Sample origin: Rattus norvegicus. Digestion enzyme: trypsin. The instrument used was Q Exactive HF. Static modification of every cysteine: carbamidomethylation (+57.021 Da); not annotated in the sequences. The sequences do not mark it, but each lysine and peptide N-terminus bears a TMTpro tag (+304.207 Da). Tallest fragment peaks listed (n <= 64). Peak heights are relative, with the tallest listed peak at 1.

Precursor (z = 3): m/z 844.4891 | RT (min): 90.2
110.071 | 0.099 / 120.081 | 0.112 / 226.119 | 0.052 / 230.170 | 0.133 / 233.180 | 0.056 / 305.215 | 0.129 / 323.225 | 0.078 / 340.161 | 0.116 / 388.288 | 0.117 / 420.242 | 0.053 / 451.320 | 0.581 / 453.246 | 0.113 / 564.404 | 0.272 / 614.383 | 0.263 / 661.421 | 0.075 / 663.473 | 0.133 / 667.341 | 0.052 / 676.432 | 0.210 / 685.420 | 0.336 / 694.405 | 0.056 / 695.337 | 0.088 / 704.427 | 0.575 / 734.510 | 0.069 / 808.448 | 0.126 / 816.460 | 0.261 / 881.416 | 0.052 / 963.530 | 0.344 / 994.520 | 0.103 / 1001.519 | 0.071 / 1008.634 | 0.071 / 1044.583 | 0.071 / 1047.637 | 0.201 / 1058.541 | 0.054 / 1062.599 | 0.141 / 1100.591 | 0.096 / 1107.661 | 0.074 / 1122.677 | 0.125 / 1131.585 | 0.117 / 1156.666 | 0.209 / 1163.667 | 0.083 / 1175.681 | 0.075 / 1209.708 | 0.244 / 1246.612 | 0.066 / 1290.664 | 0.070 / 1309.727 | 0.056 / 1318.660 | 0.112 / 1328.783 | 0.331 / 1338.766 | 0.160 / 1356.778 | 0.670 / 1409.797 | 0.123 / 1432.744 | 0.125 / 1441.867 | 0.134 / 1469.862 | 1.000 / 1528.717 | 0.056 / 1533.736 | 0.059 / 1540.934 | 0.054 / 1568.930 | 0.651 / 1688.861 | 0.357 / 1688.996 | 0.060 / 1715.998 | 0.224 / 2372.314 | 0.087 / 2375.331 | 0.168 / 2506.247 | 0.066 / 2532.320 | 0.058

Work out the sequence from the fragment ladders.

The precursor sits at m/z 844.4891 with charge 3+, so the neutral mass is 2530.445 Da.

y series, read from the C-terminus, starting from water plus a proton (19.018):
y1 451.320: +432.302 = K(+304.21)
y2 614.383: +163.063 = Y
y3 685.420: +71.037 = A
y4 816.460: +131.040 = M
y5 963.530: +147.070 = F
y6 1062.599: +99.069 = V
y7 1175.681: +113.082 = L/I
Subtract the last y ion from the whole peptide (MH+): 1355.77 = a stretch that the mass alone does not identify

b ladder, read from the N-terminal end, beginning with a proton (1.007):
b1 420.242: +419.235 = D with the terminal +304.21
b ion 1008.634: +588.392 = perhaps K(+304.21) + R (order unknown)
b ion 1122.677: +114.043 = N
b ion 1209.708: +87.031 = S
b ion 1356.778: +147.070 = F
b ion 1469.862: +113.084 = L/I
b ion 1568.930: +99.068 = V
b ion 1715.998: +147.068 = F

What the steps support is D<588.392>NSFLVFMAYK; they leave the rest open. Any L could be I.

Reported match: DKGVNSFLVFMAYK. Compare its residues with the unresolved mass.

588.392: K(+304.21)GV, 588.392 by calculation
Calculated mass 2530.444 Da; observed 2530.445 Da.

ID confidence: 0.99
Labelled peaks: 1469.862 [b8] | 1356.778 [b7] | 1568.930 [b9] | 451.320 [y1] | 963.530 [y5] | 685.420 [y3] | 1328.783 [a7] | 614.383 [y2] | 816.460 [y4] | 1209.708 [b6] | 1715.998 [b10] | 1338.766 [b7-H2O] | 1062.599 [y6] | 1441.867 [a8] | 305.215 [tag ion] | 1122.677 [b5] | 120.081 [Imm-F] | 1175.681 [y7] | 1008.634 [b4] | 1540.934 [a9] | 420.242 [b1]